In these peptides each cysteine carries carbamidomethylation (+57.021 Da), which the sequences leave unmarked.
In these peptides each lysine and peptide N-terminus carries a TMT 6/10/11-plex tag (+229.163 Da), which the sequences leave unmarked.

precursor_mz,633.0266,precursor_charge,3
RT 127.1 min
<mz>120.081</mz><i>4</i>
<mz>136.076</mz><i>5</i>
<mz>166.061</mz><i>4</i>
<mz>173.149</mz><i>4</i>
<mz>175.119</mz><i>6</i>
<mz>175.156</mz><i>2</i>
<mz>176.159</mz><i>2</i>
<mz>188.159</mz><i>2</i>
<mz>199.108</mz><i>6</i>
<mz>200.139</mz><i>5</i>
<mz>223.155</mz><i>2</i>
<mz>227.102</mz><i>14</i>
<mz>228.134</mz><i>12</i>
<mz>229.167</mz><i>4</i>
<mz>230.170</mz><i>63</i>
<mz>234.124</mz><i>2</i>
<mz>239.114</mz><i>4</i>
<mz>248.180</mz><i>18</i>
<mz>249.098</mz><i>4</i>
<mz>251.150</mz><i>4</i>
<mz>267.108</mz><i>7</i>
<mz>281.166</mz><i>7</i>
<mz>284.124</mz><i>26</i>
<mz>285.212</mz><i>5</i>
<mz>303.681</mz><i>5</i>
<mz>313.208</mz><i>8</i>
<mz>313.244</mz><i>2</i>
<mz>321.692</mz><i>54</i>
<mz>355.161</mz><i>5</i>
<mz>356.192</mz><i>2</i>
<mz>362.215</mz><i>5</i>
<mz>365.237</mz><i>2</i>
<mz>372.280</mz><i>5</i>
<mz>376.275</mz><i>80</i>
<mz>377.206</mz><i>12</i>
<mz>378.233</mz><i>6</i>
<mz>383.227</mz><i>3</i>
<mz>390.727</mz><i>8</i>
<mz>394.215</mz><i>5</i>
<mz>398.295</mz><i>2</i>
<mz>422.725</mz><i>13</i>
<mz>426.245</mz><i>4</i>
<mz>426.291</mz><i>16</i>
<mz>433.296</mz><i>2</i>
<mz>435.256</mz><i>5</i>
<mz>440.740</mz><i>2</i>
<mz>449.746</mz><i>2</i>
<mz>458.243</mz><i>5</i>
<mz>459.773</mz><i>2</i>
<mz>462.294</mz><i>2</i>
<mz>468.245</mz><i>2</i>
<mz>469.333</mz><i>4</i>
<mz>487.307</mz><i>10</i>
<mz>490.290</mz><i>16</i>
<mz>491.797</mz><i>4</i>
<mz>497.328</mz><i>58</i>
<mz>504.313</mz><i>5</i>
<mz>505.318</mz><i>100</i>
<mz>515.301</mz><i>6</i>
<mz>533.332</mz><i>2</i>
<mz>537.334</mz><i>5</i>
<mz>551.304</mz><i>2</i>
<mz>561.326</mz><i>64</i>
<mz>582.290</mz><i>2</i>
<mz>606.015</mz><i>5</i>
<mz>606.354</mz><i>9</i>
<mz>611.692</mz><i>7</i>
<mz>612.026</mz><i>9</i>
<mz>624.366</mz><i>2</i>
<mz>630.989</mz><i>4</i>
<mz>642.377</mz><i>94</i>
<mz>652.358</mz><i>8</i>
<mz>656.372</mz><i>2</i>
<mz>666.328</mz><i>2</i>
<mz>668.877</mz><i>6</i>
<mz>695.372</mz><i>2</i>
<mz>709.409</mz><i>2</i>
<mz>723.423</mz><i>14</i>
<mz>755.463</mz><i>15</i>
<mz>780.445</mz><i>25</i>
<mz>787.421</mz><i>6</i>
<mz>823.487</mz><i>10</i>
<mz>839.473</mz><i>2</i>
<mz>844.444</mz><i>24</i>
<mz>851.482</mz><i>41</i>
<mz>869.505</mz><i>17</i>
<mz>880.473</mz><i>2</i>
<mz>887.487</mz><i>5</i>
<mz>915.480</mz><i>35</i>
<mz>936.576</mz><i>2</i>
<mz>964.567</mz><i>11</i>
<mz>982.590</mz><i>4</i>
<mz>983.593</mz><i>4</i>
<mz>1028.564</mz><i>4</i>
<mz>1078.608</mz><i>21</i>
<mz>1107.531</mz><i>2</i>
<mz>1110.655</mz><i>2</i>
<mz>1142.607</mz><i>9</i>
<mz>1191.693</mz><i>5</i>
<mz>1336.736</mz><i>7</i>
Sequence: M[Oxidation]LAPEGALNIHEK, probability 0.99
Backbone bonds with an ion: 11 of 12
Neutral mass: 1896.058 Da
Order not fixed by the main ion series: P4-E5
Fragment annotation: 505.32 y2+; 642.38 y3+; 376.28 y1+; 561.33 b3+; 230.17 whole tag; 497.33 b3-CH4SO+; 321.69 y3++; 851.48 b7-CH4SO+; 915.48 b7+; 284.12 PEG internal; 780.45 b6-CH4SO+; 844.44 b6+; 1078.61 b9-CH4SO+; 869.51 y5+; 490.29 b2+; 426.29 b2-CH4SO+; 755.46 y4+; 723.42 b5-CH4SO+; 227.10 PE internal; 228.13 LN internal; 377.21 b1+; 964.57 b8-CH4SO+; 487.31 y2-H2O+; 612.03 precursor-CH4SO+++ isotope; 1142.61 b9+; 267.11 HE internal; 611.69 precursor-CH4SO+++; 1336.74 y10+; 668.88 y10++; 199.11 PE-CO internal; 787.42 b5+; 378.23 y4++; 887.49 a7+; 435.26 y5++; 355.16 APEG internal; 200.14 LN-CO internal; 1191.69 b10-CH4SO+; 491.80 y6++; 1028.56 b8+; 251.15 IH internal; 249.10 HE-H2O internal; 239.11 HE-CO internal; 983.59 y6+ isotope; 982.59 y6+; 582.29 PEGALN internal; 462.29 a2+; 468.25 PEGAL internal; 356.19 GALN internal; 223.16 IH-CO internal; 624.37 y3-H2O+; 533.33 a3+; 1110.66 y8+

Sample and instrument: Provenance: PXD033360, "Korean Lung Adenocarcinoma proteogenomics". Organism(s): Homo sapiens. Recorded for this sample: material: lung tissue; clinical group: never-smoker lung adenocarcinoma without EGFR or ALK alteration; extract: tryptic peptides, high-pH reversed-phase fraction, global proteome; fraction: 17. Protease used: trypsin. Note that the data were acquired on Q Exactive with HCD fragmentation.